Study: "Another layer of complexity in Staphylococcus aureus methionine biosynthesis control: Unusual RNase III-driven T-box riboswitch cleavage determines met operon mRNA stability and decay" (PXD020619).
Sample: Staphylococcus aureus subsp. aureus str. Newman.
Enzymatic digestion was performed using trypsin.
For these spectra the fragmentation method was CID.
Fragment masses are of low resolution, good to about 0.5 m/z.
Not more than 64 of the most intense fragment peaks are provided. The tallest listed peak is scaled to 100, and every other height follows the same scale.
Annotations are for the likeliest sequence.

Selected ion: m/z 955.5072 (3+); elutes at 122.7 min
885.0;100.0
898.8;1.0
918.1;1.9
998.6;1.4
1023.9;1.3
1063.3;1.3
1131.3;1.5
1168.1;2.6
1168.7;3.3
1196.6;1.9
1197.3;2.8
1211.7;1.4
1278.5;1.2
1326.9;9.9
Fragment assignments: 1168.1 is y22 2+, 1326.9 is y25 2+ +PYG, 885.0 is y25 3+
Ranked matches:
1. IVPYGPIEISPAAQGVHYGQSVFEGLK[+8.0142] | probable
Modifications: a heavy SILAC label on K27
Theoretical neutral mass: 2863.5000 Da
Mass error: -0.1 ppm
Explained intensity: 86%
Bonds covered: 2 of 26
Species: Staphylococcus aureus
Precursor neutral mass: 2863.500 Da